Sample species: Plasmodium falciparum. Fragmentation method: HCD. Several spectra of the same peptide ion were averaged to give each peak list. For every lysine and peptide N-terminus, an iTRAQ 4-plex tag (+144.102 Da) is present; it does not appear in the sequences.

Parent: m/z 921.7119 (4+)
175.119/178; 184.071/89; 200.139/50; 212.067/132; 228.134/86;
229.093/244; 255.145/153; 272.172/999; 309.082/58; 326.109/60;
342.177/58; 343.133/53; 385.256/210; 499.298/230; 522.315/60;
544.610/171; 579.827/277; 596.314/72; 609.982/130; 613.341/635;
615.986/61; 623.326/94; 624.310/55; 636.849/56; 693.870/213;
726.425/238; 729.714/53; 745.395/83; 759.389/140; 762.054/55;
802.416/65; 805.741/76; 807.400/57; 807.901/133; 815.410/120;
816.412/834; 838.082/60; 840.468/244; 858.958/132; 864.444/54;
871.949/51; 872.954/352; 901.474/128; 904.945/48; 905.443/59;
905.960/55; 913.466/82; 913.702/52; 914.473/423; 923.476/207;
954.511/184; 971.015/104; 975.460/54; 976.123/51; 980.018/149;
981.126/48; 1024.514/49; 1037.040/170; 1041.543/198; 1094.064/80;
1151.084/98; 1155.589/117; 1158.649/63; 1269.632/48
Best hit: NRENIKDNNMNITINNNNNNSNNINNLPR
Chance of being right: 0.99
Lower-ranked matches: n/a
Mods: only the fixed ones
Formula: C142[13C]6H247N53[15N]2O53S
Calculated monoisotopic mass: 3682.8186 Da
Intensity explained: 81%
Bond coverage: 23 of 28
Order not shown by the fragments: N1-K6
Ions assigned: y2 272.172 | b11^2 816.412 | y5 613.341 | b13-18^2 914.473 | b12^2 872.954 | b7^2 579.827 | int NN 229.093 | y7 840.468 | y6 726.425 | y4 499.298 | b9^2 693.870 | y3 385.256 | b13^2 923.476 | y9 1041.543 | y8 954.511 | y1 175.119 | b11^3 544.610 | b15^2 1037.040 | y2-17 255.145 | b14^2 980.018 | b10^2 759.389 | b11-17^2 807.901 | y10 1155.589 | b14-18^2 971.015 | b17^2 1151.084 | int NI 228.134 | b16^2 1094.064 | b18^3 805.741 | y5-17 596.314 | b7 1158.649 | b13^3 615.986 | b6^2 522.315 | int INN 342.177 | b11-18^2 807.400 | b8^2 636.849 | b12-17^2 864.444 | int NNN 343.133 | b16^3 729.714 | int NI-28 200.139 | y11 1269.632